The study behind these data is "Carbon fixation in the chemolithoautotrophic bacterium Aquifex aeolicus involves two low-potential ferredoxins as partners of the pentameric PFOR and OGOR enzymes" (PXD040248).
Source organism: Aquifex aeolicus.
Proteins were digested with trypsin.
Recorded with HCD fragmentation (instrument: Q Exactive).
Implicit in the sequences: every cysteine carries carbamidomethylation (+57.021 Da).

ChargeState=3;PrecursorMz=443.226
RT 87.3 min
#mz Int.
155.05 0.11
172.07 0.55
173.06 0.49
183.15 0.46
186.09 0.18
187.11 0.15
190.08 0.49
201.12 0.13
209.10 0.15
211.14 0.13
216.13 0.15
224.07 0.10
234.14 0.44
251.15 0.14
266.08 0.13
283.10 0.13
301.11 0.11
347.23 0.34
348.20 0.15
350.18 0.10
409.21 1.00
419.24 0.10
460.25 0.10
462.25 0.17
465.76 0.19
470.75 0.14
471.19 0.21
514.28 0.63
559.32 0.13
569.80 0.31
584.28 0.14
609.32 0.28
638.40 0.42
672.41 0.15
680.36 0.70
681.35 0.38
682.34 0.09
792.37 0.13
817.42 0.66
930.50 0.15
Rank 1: DGQPLHAFDLSK, probability 99%
Molecular formula: C59H90N16O19
Matched intensity: 69%
Residues whose order the peaks leave open: D1-G2, S11-K12
Peak identities: 234.14: y(2); 347.23: y(3); 462.25: y(4); 609.32: y(5); 680.36: y(6); 817.42: y(7); 409.21: y(7)++; 930.50: y(8); 465.76: y(8)++; 514.28: y(9)++; 173.06: b(2); 301.11: b(3); 216.13: y(2)-H2O; 569.80: y(10)-NH3++; 155.05: b(2)-H2O; 283.10: b(3)-H2O; 183.15: int. PL-CO; 186.09: int. GQ; 201.12: int. LS; 209.10: int. HA; 211.14: int. PL; 251.15: int. LH; 419.24: int. PLHA; 471.19: int. HAFD